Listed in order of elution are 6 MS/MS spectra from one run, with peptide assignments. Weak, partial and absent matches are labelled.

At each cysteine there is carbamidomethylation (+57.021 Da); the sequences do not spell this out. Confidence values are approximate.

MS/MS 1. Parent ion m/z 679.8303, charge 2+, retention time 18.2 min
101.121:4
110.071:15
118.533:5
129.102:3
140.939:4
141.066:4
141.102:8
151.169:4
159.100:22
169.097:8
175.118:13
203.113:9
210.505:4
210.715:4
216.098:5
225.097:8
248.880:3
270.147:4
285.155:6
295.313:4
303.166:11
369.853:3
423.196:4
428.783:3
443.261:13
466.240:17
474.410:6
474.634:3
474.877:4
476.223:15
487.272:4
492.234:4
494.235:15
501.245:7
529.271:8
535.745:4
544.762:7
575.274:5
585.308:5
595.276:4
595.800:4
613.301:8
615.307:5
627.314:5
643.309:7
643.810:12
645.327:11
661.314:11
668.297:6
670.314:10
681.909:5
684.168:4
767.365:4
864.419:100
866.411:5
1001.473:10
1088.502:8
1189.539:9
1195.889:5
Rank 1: APTSHPVYENSR with an M+1 precursor (prob. 99%)
Order taken from the database: Y8-S11
Assigned peaks: {"H immonium": 110.071, "a2": 141.102, "b2": 169.097, "y1": 175.118, "int SH": 225.097, "b3": 270.147, "int PTSH": 423.196, "a5": 466.240, "b5-H2O": 476.223, "y8-H2O++": 492.234, "b5": 494.235, "y8++": 501.245, "y9-H2O++": 535.745, "y9++": 544.762, "y10++": 595.276, "y11++": 643.810, "y5": 668.297, "p-H2O++": 670.314, "y6": 767.365, "y7": 864.419, "y8": 1001.473, "y9": 1088.502, "y10": 1189.539}

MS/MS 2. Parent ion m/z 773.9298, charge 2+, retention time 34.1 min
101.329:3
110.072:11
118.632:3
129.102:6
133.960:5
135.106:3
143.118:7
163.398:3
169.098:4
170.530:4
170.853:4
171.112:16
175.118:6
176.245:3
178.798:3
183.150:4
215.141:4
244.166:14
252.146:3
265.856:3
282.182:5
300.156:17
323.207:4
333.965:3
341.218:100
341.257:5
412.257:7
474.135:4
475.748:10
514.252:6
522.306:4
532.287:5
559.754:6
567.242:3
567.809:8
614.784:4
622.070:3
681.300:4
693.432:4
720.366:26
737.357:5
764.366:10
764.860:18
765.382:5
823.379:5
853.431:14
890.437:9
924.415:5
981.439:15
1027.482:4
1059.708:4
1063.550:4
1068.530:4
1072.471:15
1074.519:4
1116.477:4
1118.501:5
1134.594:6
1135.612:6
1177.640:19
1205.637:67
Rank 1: RGPAAAGNSAPIAAPPK with an M+1 precursor (prob. 90%)
Order taken from the database: R1-A10, P16-K17
Assigned peaks: {"y1-H2O": 129.102, "int PA": 169.098, "y2": 244.166, "int API": 282.182, "y3-H2O": 323.207, "y3": 341.218, "y4": 412.257, "b11++": 475.748, "b12++": 532.287, "b13++": 567.809, "y7": 693.432, "b9-H2O": 764.366, "b10": 853.431, "b12": 1063.550, "b13": 1134.594, "a14": 1177.640, "b14": 1205.637}

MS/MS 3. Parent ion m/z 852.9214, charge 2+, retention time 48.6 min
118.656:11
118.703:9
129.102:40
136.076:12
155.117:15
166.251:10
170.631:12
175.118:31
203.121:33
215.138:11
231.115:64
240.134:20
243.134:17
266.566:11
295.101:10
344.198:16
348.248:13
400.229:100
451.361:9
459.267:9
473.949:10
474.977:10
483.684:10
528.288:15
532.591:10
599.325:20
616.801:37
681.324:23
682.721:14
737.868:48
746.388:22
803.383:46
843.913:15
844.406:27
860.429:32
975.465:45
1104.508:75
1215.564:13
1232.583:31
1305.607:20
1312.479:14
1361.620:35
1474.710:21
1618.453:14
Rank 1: VMIEKEN[Deamidated]NFAQPGAR (prob. 90%); or VMIEKENN[Deamidated]FAQPGAR (prob. 5%)
Order taken from the database: P12-A14
Assigned peaks, taking the likeliest candidate: {"y1": 175.118, "a2": 203.121, "int IE-CO": 215.138, "b2": 231.115, "int IE": 243.134, "b3": 344.198, "y4": 400.229, "y5": 528.288, "y6": 599.325, "y11++": 616.801, "y12++": 681.324, "y13++": 737.868, "y7": 746.388, "y14++": 803.383, "p-H2O++": 843.913, "p-NH3++": 844.406, "y8": 860.429, "y9": 975.465, "y10": 1104.508, "y11-NH3": 1215.564, "y11": 1232.583, "b11": 1305.607, "y12": 1361.620, "y13": 1474.710}

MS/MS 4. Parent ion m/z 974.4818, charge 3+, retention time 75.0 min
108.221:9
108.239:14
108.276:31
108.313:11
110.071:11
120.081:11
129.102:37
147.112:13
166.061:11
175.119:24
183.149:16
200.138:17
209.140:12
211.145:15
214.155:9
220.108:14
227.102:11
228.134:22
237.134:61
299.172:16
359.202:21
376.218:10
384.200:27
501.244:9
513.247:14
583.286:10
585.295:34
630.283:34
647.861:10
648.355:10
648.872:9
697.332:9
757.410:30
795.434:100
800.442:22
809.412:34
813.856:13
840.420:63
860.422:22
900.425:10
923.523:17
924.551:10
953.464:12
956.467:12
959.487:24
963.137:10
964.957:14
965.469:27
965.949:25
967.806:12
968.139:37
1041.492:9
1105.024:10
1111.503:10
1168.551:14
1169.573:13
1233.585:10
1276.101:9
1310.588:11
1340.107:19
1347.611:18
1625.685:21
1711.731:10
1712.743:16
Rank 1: RASGEEPLPEEDSNNP[Oxidation]LFKPIPEPSR (prob. 35%)
Assigned peaks: {"F immonium": 120.081, "y1": 175.119, "y3": 359.202, "b5": 501.244, "y5": 585.295, "b6": 630.283, "y11++": 648.872, "y7": 795.434, "b8": 840.420, "y8": 923.523, "y18++": 1041.492, "b12": 1310.588, "b15": 1625.685}

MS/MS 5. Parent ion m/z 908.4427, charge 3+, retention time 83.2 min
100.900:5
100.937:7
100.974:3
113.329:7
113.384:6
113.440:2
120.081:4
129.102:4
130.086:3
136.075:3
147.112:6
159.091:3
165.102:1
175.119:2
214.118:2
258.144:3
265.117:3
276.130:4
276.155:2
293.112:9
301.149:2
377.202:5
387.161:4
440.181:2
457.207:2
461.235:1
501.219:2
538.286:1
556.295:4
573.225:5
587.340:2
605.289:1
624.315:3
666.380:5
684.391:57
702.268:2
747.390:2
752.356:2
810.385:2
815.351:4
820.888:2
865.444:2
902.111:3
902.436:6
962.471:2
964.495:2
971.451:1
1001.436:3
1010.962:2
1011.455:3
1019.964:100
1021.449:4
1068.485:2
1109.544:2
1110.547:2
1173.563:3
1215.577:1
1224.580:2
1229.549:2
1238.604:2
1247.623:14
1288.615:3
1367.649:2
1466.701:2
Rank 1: RDDADELWVESAPRPWDPPLTEK with an M+1 precursor (prob. 99%)
Order taken from the database: R1-D3, A4-D5, V9-E10, S11-R14, P15-D17, P19-L20
Assigned peaks: {"y1-H2O": 129.102, "y1-NH3": 130.086, "y1": 147.112, "W immonium": 159.091, "y2-H2O": 258.144, "y2": 276.155, "y3": 377.202, "b3": 387.161, "b8++": 501.219, "int PPLTE": 538.286, "b5": 573.225, "y5": 587.340, "y6-H2O": 666.380, "y6": 684.391, "b6": 702.268, "y13++": 747.390, "b7": 815.351, "b14++": 820.888, "p-H2O+++": 902.111, "p-NH3+++": 902.436, "b8": 1001.436, "b17-H2O++": 1010.962, "b17-NH3++": 1011.455, "b17++": 1019.964, "b18++": 1068.485, "b20++": 1173.563, "b21-NH3++": 1215.577, "b10": 1229.549, "b22++": 1288.615}

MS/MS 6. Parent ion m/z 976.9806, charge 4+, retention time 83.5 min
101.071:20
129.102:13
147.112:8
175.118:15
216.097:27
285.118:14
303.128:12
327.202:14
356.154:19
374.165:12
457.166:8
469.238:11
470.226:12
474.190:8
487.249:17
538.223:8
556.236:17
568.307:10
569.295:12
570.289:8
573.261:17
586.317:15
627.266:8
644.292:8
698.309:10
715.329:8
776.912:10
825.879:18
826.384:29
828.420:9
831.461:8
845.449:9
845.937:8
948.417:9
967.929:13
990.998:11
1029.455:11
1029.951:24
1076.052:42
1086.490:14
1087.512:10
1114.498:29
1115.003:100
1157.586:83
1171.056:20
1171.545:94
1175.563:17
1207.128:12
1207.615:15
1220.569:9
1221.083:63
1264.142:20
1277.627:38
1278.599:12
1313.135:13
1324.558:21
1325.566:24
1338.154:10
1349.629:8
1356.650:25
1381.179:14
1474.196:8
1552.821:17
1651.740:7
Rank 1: SSQGNVAAIENASM[Oxidation]NVYGLQYHPEVTHSELGLETLK with an M+2 precursor (prob. 85%)
Protein match: GMP synthase [glutamine-hydrolyzing] (AXG93_1200s1670, A0A176WLP6) | Order taken from the database: S1-Q3, G4-N5, E10-A12, S13-M14, G18-L19, Q20-Y21, P23-L35
Assigned peaks: {"Q immonium": 101.071, "y1-H2O": 129.102, "y1": 147.112, "b3-H2O": 285.118, "b3": 303.128, "b5-NH3": 457.166, "b5": 474.190, "b6-NH3": 556.236, "b6": 573.261, "b7-NH3": 627.266, "b7": 644.292, "b8-NH3": 698.309, "b8": 715.329, "y14++": 776.912, "b9": 828.420, "y15++": 845.449, "y17++": 990.998, "y19++": 1076.052, "y20++": 1157.586, "y21++": 1207.128, "y22++": 1264.142, "y24++": 1381.179, "y14": 1552.821}

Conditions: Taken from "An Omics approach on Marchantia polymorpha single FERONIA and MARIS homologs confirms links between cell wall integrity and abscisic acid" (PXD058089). The material is from Marchantia polymorpha. Recorded for this sample: run type: fraction series; material: thallus with rhizoids; pooled conditions: Tak-1, Tak-2, Mpfer-1, Mpmri-1; extract: strong cation exchange fractionation; fraction: SCX fraction 8. Enzymatic digestion was performed using trypsin. MS/MS on Q Exactive Plus, fragmentation by HCD.